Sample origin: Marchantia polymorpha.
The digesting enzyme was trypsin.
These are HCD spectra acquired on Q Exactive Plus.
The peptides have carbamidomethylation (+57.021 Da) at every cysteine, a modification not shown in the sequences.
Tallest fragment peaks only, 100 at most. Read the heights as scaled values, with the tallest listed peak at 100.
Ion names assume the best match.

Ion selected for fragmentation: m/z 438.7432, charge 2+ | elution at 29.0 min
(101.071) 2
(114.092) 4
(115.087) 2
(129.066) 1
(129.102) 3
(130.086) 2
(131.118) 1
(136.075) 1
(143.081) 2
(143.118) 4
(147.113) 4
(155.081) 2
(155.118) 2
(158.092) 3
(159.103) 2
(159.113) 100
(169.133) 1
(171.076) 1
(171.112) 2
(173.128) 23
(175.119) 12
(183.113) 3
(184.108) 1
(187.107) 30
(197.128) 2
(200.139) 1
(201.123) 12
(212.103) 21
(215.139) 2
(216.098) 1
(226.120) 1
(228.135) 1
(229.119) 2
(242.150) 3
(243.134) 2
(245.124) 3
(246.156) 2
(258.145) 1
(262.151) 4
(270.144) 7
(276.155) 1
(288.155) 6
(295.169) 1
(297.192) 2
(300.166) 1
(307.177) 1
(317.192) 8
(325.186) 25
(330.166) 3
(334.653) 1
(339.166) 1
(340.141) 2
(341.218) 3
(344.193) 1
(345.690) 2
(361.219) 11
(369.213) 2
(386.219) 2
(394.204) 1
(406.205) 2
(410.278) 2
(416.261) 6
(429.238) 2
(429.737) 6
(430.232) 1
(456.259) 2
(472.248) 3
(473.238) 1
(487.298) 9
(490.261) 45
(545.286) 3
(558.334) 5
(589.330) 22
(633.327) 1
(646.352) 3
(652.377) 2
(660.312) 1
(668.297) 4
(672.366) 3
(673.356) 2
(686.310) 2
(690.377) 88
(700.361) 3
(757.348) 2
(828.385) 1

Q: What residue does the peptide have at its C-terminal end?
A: Arginine (R)

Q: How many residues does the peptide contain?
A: Length: 8 residues.

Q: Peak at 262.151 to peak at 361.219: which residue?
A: A gap of 99.068 fits valine (V), residue mass 99.068.

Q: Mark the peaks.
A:
| m/z | ion |
|---|---|
| 175.119 | y1 |
| 262.151 | y2 |
| 361.219 | y3 |
| 490.261 | y4 |
| 589.330 | y5 |
| 295.169 | y5++ |
| 690.377 | y6 |
| 345.690 | y6++ |
| 187.107 | b2 |
| 288.155 | b3 |
| 158.092 | y1-NH3 |
| 245.124 | y2-NH3 |
| 344.193 | y3-NH3 |
| 472.248 | y4-H2O |
| 473.238 | y4-NH3 |
| 672.366 | y6-H2O |
| 673.356 | y6-NH3 |
| 386.219 | y7-H2O++ |
| 270.144 | b3-H2O |
| 369.213 | b4-H2O |
| 159.113 | a2 |
| 429.737 | prec-H2O++ |
| 430.232 | prec-NH3++ |
| 173.128 | internal-VT-CO |
| 183.113 | internal-VT-H2O |
| 201.123 | internal-VT |
| 229.119 | internal-VE |
| 330.166 | internal-TVE |

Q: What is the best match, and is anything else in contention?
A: SVTVEVSR (0.99)

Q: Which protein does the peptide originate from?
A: Small ribosomal subunit protein uS17c (AXG93_115s1400, A0A176W5W3), residues 145 to 152 (shared; other genes: 1).

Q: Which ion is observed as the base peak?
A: What appears at m/z 159.113 is a2, namely the first 2 residues (SV), charge 1+, minus CO.